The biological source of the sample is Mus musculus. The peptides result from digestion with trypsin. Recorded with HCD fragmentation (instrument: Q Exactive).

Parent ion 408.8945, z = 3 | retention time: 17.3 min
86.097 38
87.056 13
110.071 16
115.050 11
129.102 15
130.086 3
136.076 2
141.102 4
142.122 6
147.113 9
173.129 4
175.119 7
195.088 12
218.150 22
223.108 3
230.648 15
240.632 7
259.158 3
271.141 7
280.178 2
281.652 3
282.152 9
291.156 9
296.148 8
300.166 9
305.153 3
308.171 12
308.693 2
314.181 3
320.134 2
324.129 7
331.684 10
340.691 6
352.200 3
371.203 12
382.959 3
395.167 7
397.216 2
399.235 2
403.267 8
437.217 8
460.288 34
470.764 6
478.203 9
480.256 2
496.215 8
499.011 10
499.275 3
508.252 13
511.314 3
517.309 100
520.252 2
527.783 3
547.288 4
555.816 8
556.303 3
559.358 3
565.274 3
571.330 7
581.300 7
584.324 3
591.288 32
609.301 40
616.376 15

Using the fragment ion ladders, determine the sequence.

Precursor m/z = 408.8945, charge = 3+, neutral mass = 1223.662 Da.

y fragments, read from the C-terminus, starting with one water and one proton (19.018):
y1 147.113: +128.095 = K
y2 218.150: +71.037 = A
y 460.288: +242.138 = possibly E + L/I, or K + N
y 517.309: +57.021 = G
y 616.376: +99.067 = V
Subtract the last y ion from the whole peptide (MH+): 608.29 = a stretch of undetermined residues

b ions, from the N-terminus, starting at a proton (1.007):
b 308.171: +307.164 = a stretch of undetermined residues
b 437.217: +129.046 = E
b 508.252: +71.035 = A
b 609.301: +101.049 = T

The steps fix {307.164}EATVG{242.138}AK, where a mass stands for residues that they leave open.

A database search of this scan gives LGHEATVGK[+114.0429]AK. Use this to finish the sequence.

- LGH: calculated 307.164, observed 307.164
- K[+114.0429]: calculated 242.138, observed 242.138
The peptide's calculated mass is 1223.662 Da.

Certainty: 0.99
Fragment ions: 86.10 -> imm. L/I, 110.07 -> imm. H, 129.10 -> y1-H2O, 130.09 -> y1-NH3, 147.11 -> y1, 195.09 -> int(GH), 218.15 -> y2, 230.65 -> y3++, 259.16 -> y4++, 280.18 -> a3, 296.15 -> b6-H2O++, 300.17 -> int(GK[+114.0429]), 305.15 -> b6++, 308.17 -> b3, 308.69 -> y5++, 314.18 -> int(K[+114.0429]A), 324.13 -> int(GHE), 371.20 -> int(GK[+114.0429]A), 395.17 -> int(GHEA), 399.24 -> int(VGK[+114.0429]), 437.22 -> b4, 460.29 -> y3, 480.26 -> a5, 508.25 -> b5, 517.31 -> y4, 527.78 -> y9++, 547.29 -> y10-H2O++, 556.30 -> y10++, 581.30 -> a6, 591.29 -> b6-H2O, 609.30 -> b6, 616.38 -> y5